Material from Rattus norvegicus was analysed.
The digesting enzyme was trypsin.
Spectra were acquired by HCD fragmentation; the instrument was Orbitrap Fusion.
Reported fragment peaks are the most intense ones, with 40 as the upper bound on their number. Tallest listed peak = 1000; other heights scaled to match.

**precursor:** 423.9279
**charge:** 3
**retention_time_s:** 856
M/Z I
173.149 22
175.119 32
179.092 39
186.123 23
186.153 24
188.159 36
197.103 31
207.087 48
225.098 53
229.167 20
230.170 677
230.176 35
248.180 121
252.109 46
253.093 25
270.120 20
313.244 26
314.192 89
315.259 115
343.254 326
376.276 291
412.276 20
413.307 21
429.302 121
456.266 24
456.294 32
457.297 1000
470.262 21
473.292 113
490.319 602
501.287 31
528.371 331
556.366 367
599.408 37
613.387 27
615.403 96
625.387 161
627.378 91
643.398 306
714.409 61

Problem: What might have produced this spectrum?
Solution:
1. (+229.16)-LNVSHNK(+229.16) | 0.99

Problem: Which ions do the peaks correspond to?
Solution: b2 457.297; cleaved tag 230.170; y2 490.319; b3 556.366; a3 528.371; b1 343.254; b4 643.398; y1 376.276; b4-H2O 625.387; a2 429.302; a1 315.259; y2-NH3 473.292; a4 615.403; y3 627.378; y3^2+ 314.192; y4 714.409; int(SH) 225.098; int(SH-H2O) 207.087; int(HN) 252.109; int(SH-CO) 197.103

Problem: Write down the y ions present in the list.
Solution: y1, y2, y3 and y4.

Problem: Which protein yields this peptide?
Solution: Leucine rich repeat containing 40 (Lrrc40, A0A8I6GL58), residues 133 to 139.